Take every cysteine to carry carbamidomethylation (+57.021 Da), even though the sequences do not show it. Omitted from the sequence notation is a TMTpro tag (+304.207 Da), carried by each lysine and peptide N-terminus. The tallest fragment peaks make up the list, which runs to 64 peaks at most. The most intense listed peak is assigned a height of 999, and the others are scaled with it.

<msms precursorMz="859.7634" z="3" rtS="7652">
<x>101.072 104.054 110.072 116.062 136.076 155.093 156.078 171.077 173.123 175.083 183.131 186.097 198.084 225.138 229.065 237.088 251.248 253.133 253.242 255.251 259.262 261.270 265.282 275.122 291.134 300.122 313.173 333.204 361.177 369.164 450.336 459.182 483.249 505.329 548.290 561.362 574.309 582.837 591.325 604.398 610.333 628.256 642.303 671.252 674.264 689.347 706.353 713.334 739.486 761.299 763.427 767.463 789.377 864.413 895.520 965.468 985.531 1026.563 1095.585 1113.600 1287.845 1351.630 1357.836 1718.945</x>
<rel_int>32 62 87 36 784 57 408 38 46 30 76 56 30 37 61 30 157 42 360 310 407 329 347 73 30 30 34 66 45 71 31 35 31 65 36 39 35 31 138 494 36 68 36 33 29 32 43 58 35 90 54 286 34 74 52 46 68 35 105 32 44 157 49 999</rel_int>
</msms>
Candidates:
1. VTVYQMSLPSDSTGTDPIQPH, almost certain, 99%
Mods: only the fixed ones | Monoisotopic mass: 2576.2753 Da | Source protein: Evolutionarily conserved signaling intermediate in Toll pathway, mitochondrial (Ecsit, A0A9J7GY04) | Protein positions: 279-299 | Species: Cricetulus griseus | Observed mass: 2576.268 Da | Stretches of unproven order: V1-T2, P9-S12, G14-T15, P17-Q19
Peak annotations: 101.072 (imm(Q)), 104.054 (imm(M)), 110.072 (imm(H)), 136.076 (imm(Y)), 156.078 (y1), 253.133 (y2), 300.122 (internal PSD), 505.329 (b2), 574.309 (y5-NH3), 591.325 (y5), 604.398 (b3), 706.353 (y6), 767.463 (b4), 789.377 (y7-H2O), 864.413 (y8), 895.520 (b5), 965.468 (y9), 1026.563 (b6), 1095.585 (b7-H2O), 1113.600 (b7), 1351.630 (y13)

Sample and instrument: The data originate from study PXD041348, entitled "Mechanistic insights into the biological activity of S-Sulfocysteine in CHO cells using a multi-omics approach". The sample was sourced from Cricetulus griseus. The study examines how S-sulfocysteine, a cysteine derivative used in feeds, is taken up and metabolized by antibody-producing CHO-K1 GS cells during a fed-batch process. Cells fed cysteine or S-sulfocysteine were sampled over culture days for metabolomics and TMT-based proteomics. These runs are high-pH fractions of one TMT-multiplexed day-10 proteome sample. The sample: run type: fraction series; strain: CHO-K1 GS; material: cells; extract: tryptic peptides, high pH reversed-phase fraction; fraction: fraction 2. Proteins were subjected to digestion with trypsin. Acquisition was done on timsTOF Pro.